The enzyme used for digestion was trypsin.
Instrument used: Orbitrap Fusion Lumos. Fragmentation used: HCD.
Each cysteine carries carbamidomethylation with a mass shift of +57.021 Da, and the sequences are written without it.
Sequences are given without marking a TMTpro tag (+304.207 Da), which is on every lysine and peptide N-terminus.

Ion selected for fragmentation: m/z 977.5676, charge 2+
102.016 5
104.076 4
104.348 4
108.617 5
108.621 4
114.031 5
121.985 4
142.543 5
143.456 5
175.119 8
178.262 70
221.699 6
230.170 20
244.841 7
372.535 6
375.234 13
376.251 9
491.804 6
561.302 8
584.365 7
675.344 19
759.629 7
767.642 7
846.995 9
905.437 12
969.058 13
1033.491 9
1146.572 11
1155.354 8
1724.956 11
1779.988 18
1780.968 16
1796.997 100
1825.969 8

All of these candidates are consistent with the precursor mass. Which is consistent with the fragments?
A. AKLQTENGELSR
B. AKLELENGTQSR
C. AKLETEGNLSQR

The answer is A, AKLQTENGELSR.

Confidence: almost certain, 99%
What each peak is:
- 675.344: y6
- 1779.988: b11
- 375.234: y3
- 969.058: parent-NH3^2
- 905.437: y8
- 1146.572: y10
- 376.251: b1
- 1033.491: y9
- 846.995: b10^2
- 561.302: y5
- 175.119: y1